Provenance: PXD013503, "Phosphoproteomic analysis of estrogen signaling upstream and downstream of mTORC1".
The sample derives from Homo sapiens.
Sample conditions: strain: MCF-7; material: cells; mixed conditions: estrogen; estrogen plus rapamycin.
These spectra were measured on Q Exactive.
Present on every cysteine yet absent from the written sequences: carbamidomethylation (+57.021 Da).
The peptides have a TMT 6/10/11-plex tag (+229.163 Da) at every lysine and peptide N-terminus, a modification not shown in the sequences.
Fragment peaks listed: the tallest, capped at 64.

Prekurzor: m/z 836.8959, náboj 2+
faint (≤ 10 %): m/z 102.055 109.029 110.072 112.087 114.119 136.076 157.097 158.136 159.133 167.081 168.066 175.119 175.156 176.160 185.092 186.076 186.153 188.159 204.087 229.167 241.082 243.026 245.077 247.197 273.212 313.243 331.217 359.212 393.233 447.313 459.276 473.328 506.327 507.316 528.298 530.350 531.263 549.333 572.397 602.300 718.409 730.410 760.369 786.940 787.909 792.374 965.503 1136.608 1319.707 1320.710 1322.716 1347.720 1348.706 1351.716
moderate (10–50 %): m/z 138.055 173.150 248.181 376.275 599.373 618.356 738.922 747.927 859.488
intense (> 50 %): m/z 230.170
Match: YRS[+79.9663]PYS[+79.9663]GPK
Confidence: 95%
Modifications: phosphorylation on S3 and phosphorylation on S6 | Chemical formula: C64[13C]8H113N15[15N]2O24P2 | Monoisotopic mass: 1671.7829 Da | Mass error: -3.4 ppm | Cleavages seen: 5 of 8 | Source protein: RNA-binding protein 39 (RBM39, Q14498) | Taxon: Homo sapiens
Explained peaks: imm R-NH3 at 112.087 | imm Y at 136.076 | cleaved tag at 230.170 | y1 at 376.275 | b1 at 393.233 | y2 at 473.328 | y3 at 530.350 | b2 at 549.333 | y4-H3PO4 at 599.373 | b3-H3PO4 at 618.356 | parent-H3PO4++ at 787.909 | y6-H3PO4 at 859.488